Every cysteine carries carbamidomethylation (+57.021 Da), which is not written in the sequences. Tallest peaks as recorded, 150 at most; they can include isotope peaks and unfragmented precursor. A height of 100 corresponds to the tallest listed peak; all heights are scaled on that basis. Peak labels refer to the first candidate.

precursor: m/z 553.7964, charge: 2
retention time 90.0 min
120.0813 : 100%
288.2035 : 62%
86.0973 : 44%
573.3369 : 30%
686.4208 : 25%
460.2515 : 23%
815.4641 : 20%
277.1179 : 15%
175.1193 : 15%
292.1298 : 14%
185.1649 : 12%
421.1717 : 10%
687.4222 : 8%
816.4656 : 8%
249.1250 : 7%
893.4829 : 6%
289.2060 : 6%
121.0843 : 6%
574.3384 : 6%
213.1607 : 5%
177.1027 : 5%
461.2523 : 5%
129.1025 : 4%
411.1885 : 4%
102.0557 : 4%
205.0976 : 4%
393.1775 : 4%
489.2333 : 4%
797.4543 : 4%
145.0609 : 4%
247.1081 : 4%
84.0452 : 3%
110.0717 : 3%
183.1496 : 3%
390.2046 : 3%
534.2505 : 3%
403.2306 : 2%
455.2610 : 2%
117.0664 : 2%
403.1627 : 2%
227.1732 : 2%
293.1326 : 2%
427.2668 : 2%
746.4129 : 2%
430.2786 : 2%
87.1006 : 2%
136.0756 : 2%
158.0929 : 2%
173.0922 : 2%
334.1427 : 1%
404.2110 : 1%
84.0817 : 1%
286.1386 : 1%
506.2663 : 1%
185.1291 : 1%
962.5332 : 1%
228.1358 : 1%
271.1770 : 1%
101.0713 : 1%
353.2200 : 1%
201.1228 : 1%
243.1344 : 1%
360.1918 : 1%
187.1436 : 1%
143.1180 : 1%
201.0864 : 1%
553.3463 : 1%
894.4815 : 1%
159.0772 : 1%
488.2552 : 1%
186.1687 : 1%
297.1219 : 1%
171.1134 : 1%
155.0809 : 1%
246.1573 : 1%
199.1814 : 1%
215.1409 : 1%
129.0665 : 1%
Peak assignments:
y1 +R 175.1193
y2 +L 288.2035
y3 +D 403.2306
y4 +G 460.2515
y5 +L 573.3369
y6 +L 686.4208
y7 +E 815.4641
y8 +F 962.5332
b2 +SG 145.0609
b3 +F 292.1298
b4 +E 421.1717
y1-NH3 158.0929
y2-NH3 271.1770
y7-H2O 797.4543
b4-H2O 403.1627
a2 117.0664
a4 393.1775
int. LG-CO 143.1180
int. LG 171.1134
int. GF-CO 177.1027
int. GF 205.0976
int. EL-CO 215.1409
int. EL 243.1344
int. FE-CO 249.1250
int. FE 277.1179
int. LGD 286.1386
int. GFE 334.1427
int. FEL 390.2046
immonium E-H2O 84.0452
immonium L/I 86.0973
immonium E 102.0557
immonium F 120.0813
immonium L/I+i 87.1006
immonium F+i 121.0843
y2+i 289.2060
b3+i 293.1326
y4+i 461.2523
y5+i 574.3384
y6+i 687.4222
y7+i 816.4656
Top hit: SGFELLGDLR
ID confidence: very high
PTMs: none; Chemical formula: C49H79N13O16; Monoisotopic mass: 1105.5768 Da; Mass error: +1.3 ppm; Share of listed intensity explained: 84%; Backbone bonds with an ion: 8 of 9; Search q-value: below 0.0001; From protein: Two component transcriptional regulator, LuxR family (Pden_4740, A1BBA7); Position in protein: 11-20; Species: Paracoccus denitrificans; Precursor neutral mass: 1105.578 Da

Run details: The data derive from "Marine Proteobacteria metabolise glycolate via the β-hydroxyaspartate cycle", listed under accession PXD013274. Taxon: Paracoccus denitrificans PD1222. Sample details: strain: PD1222; material: cells; time: mid-exponential phase; extract: SDS lysate, tryptic peptides (SP3). Proteolysis was carried out with trypsin. Spectra were acquired on Q Exactive.